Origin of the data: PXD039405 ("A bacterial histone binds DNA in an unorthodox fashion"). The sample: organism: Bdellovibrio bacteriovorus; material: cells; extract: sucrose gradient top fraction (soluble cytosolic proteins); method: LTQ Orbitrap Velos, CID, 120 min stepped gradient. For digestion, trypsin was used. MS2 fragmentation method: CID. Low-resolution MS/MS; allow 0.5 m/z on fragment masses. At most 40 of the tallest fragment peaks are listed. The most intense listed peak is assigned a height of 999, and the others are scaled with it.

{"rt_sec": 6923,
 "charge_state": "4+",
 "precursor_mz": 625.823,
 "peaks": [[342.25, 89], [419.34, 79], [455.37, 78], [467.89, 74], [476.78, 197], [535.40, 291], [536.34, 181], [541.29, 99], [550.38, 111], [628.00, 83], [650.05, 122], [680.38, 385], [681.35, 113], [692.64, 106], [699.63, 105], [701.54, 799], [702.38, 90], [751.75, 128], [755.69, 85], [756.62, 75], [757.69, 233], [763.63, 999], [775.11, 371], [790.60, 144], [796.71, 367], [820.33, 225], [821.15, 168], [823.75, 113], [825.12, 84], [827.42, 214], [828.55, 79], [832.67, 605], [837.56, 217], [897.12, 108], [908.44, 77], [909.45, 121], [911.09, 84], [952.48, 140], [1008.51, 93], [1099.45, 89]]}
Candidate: LVGHLSTEDFFNAGK(+57.02)FPTSTFK
Confidence: moderate
Not ruled out: nothing close
Measured neutral mass: 2499.263 Da
Identified fragments:
m/z 476.78: b9++
m/z 535.40: y9++
m/z 550.38: b10++
m/z 628.00: y11++
m/z 680.38: y6
m/z 681.35: y6 M+1
m/z 701.54: y12++
m/z 763.63: y20+++
m/z 775.11: y13++
m/z 796.71: y21+++
m/z 827.42: y7
m/z 832.67: y14++
m/z 837.56: b15++ or b8
m/z 897.12: y15++
m/z 911.09: b16++
m/z 952.48: b9
m/z 1099.45: b10